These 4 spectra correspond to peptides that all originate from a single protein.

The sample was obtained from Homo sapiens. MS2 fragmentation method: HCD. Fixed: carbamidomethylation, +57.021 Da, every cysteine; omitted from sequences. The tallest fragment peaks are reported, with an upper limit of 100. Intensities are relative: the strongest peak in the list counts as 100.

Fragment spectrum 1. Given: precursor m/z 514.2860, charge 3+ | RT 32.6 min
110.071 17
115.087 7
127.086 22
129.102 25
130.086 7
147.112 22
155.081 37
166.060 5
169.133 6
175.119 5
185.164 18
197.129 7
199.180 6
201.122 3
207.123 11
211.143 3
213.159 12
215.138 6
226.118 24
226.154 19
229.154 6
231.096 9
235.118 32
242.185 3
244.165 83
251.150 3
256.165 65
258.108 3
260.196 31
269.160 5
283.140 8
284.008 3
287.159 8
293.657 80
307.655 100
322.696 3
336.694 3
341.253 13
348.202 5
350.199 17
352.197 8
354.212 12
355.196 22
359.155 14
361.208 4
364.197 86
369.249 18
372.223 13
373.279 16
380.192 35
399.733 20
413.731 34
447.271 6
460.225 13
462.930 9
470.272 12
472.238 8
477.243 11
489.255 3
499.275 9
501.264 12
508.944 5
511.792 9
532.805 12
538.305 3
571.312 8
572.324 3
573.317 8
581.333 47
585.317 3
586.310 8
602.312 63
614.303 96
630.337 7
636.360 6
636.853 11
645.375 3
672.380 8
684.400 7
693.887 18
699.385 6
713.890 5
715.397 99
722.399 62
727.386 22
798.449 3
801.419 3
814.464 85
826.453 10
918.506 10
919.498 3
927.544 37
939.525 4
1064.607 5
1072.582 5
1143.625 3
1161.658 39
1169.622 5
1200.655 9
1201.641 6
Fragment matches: y(1) 147.112 | y(2) 244.165 | y(3) 372.223 | y(4) 501.264 | y(5) 602.312 | y(6) 715.397 | y(7) 814.464 | y(8) 927.544 | y(9) 1064.607 | y(9) 2+ 532.805 | y(10) 1161.658 | y(10) 2+ 581.333 | y(12) 2+ 693.887 | y(12) 3+ 462.930 | y(13) 2+ 722.399 | b(2) 155.081 | b(4) 380.192 | b(5) 477.243 | b(6) 614.303 | b(6) 2+ 307.655 | b(7) 727.386 | b(7) 2+ 364.197 | b(8) 826.453 | b(8) 2+ 413.731 | b(9) 2+ 470.272 | b(11) 1169.622 | b(11) 2+ 585.317 | y(1)-H2O 129.102 | y(1)-NH3 130.086 | y(2)-H2O 226.154 | y(3)-H2O 354.212 | y(3)-NH3 355.196 | y(10)-H2O 2+ 572.324 | y(11)-H2O 2+ 636.360 | y(11)-NH3 2+ 636.853 | y(13)-NH3 2+ 713.890 | b(10)-H2O 2+ 511.792 | a(2) 127.086 | a(4) 352.197 | a(6) 586.310 | internal LV-CO 185.164 | internal IT-H2O 197.129 | internal PH-CO 207.123 | internal LV 213.159 | internal IT 215.138 | internal PQ 226.118 | internal TE 231.096 | internal PH 235.118 | internal HL 251.150 | internal EQ 258.108 | internal GPQ 283.140 | internal PHL 348.202 | internal TEQ 359.155 | internal PHLV 447.271 | internal ITEQ 472.238 | internal PQPHL 573.317 | internal PQPHLV 672.380 | imm. H 110.071
Likeliest peptide: PGPQPHLVITEQPK
Chance of being right: 0.99

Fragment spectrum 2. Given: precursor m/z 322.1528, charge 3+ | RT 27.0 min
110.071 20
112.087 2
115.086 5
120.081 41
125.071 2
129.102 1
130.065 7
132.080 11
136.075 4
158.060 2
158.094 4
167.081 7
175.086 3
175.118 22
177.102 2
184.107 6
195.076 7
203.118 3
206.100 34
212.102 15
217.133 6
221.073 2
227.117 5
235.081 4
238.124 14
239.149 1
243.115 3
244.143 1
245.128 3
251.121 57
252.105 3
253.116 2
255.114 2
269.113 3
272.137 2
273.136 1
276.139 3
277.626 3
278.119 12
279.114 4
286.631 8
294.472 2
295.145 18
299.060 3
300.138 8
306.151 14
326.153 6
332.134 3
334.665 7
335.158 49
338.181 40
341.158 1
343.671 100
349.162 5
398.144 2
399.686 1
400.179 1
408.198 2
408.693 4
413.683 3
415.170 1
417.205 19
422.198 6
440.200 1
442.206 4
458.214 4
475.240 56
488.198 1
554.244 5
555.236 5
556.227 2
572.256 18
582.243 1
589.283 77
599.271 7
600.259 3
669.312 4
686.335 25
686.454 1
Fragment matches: y(1) 175.118 | y(2) 338.181 | y(3) 475.240 | y(3) 2+ 238.124 | y(4) 589.283 | y(4) 2+ 295.145 | y(5) 686.335 | y(5) 2+ 343.671 | y(6) 2+ 417.205 | b(2) 279.114 | y(1)-NH3 158.094 | y(3)-NH3 458.214 | y(4)-NH3 572.256 | y(4)-NH3 2+ 286.631 | y(5)-NH3 669.312 | y(5)-NH3 2+ 335.158 | y(6)-NH3 2+ 408.693 | a(2) 251.121 | internal PN-CO 184.107 | internal PN 212.102 | internal FP-CO 217.133 | internal FP 245.128 | internal PNH 349.162 | internal NHY 415.170 | imm. H 110.071 | imm. R-NH3 112.087 | imm. F 120.081 | imm. Y 136.075
Likeliest peptide: MFPNHYR
Chance of being right: 0.99

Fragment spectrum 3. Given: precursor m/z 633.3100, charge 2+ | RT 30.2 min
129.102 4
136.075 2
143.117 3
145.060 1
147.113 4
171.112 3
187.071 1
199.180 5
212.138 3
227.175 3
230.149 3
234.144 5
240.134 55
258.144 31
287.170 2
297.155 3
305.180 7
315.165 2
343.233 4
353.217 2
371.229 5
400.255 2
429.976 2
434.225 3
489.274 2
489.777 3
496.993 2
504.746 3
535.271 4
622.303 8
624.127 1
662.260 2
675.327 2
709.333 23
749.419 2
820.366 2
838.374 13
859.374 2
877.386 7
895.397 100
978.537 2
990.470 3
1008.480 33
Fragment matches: y(1) 147.113 | y(2) 234.144 | y(3) 305.180 | y(4) 434.225 | y(5) 535.271 | y(6) 622.303 | y(7) 709.333 | y(8) 838.374 | y(9) 895.397 | y(10) 1008.480 | y(10) 2+ 504.746 | b(2) 145.060 | b(3) 258.144 | b(4) 371.229 | y(1)-H2O 129.102 | y(3)-H2O 287.170 | y(8)-H2O 820.366 | y(9)-H2O 877.386 | y(10)-H2O 990.470 | b(3)-H2O 240.134 | b(4)-H2O 353.217 | a(3) 230.149 | a(4) 343.233 | internal LG-CO 143.117 | internal LG 171.112 | internal GE 187.071 | internal IL-CO 199.180 | internal IL 227.175
Likeliest peptide: GSILGESSTEASK
Chance of being right: 0.90

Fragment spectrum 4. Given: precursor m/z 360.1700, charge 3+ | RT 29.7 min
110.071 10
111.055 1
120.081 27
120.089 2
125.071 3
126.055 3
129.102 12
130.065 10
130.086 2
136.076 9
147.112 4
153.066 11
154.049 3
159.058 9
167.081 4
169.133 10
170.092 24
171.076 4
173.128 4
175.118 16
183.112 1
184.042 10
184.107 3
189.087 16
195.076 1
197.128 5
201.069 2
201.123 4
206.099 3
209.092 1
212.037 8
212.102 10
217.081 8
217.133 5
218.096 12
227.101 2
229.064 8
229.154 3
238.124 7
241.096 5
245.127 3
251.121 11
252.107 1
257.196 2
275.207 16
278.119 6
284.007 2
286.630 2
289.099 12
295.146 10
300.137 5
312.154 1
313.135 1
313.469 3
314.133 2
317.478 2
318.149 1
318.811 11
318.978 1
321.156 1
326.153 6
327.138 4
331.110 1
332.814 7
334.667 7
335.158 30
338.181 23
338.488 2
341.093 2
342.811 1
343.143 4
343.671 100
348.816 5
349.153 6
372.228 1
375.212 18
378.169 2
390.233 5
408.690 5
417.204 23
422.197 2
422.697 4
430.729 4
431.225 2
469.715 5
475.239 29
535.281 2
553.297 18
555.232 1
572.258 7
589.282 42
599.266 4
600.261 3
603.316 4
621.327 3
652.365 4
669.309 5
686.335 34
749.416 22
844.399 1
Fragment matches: y(1) 175.118 | y(2) 338.181 | y(3) 475.239 | y(3) 2+ 238.124 | y(4) 589.282 | y(4) 2+ 295.146 | y(5) 686.335 | y(5) 2+ 343.671 | y(6) 2+ 417.204 | y(2)-NH3 321.156 | y(4)-NH3 572.258 | y(4)-NH3 2+ 286.630 | y(5)-NH3 669.309 | y(5)-NH3 2+ 335.158 | y(6)-NH3 2+ 408.690 | b(2)-NH3 229.064 | a(2) 218.096 | internal PN-CO 184.107 | internal PN 212.102 | internal FP-CO 217.133 | internal FP 245.127 | internal NH 252.107 | imm. H 110.071 | imm. F 120.081 | imm. Y 136.076
Likeliest peptide: NMFPNHYR
Chance of being right: 0.90

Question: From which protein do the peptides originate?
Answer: Transcription factor RelB (RELB, Q01201).

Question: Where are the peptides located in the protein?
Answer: PGPQPHLVITEQPK (121-134), GSILGESSTEASK (150-162), NMFPNHYR (556-563), MFPNHYR (557-563).

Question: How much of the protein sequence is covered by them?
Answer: 35/579 residues (6%).